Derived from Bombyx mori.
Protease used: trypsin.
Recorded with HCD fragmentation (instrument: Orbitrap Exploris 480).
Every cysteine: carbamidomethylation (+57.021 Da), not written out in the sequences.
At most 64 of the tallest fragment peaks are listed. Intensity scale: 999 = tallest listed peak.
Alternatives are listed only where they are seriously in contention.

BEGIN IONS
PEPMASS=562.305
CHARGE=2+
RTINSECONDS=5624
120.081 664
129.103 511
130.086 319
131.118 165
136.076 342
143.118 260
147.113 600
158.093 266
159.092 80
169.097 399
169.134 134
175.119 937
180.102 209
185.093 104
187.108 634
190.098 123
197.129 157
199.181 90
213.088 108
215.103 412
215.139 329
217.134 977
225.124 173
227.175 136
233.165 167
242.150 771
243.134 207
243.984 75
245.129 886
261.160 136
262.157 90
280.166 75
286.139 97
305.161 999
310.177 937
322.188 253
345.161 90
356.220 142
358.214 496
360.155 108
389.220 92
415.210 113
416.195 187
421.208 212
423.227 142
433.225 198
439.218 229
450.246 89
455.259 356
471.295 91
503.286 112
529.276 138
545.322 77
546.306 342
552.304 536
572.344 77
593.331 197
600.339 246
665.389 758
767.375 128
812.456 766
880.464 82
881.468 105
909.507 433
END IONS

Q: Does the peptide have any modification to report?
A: Negative.

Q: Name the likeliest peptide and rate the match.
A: {"VDPFILEYK": "confident"}

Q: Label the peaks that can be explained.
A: 310.177 [y2], 812.456 [y6], 665.389 [y5], 120.081 [Imm-F], 187.108 [a2], 147.113 [y1], 552.304 [y4], 129.103 [y1-H2O], 358.214 [int(PFI)], 909.507 [y7], 215.103 [b2], 455.259 [y7++], 136.076 [Imm-Y], 130.086 [y1-NH3], 600.339 [int(PFILE)], 439.218 [y3], 421.208 [y3-H2O], 356.220 [int(ILE)], 503.286 [int(FILE)], 360.155 [int(DPF)], 471.295 [int(PFIL)]

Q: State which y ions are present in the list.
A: y1, y2, y3, y4, y5, y6 and y7.

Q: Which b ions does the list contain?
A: b2.

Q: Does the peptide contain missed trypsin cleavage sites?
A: Missed cleavages: none.

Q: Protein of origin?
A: Apolipophorins (A0A8R2AHC4), residues 1775 to 1783; it is shared, with other genes numbering 2.